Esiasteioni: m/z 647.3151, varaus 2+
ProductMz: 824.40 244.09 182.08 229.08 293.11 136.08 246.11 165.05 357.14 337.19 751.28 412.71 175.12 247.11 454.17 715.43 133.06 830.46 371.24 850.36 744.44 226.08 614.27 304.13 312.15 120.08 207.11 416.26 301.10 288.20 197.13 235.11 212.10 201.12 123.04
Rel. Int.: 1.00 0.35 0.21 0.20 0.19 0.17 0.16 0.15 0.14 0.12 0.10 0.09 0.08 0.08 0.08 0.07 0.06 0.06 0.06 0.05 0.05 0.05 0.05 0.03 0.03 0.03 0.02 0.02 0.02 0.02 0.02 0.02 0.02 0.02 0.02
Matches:
  [Acetyl]-ADQIPLY[Phospho]PVR | high
Calculated monoisotopic mass: 1292.6166 Da | Bond coverage: 6 of 9 | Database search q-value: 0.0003 | From protein: Probable phospholipid-transporting ATPase IIB (ATP9B, O43861) | Protein positions: 2-11 | Organism: Homo sapiens | Precursor neutral mass: 1292.616 Da | Residues whose order the peaks leave open: A1-D2, P5-L6, P8-V9
Labelled peaks:
mz,ion
136.08,Imm-Y
175.12,y1
197.13,int. PV
229.08,b2
244.09,int. DQ
357.14,b3
371.24,y3
412.71,y6 2+
454.17,int. PLY[Phospho]
614.27,y4
824.40,y6

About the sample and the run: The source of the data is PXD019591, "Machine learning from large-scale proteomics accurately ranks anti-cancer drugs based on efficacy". This one is from Homo sapiens. Recorded for this sample: material: cancer cell line. The peptides come from proteins digested with trypsin. Which instrument? Q Exactive Plus.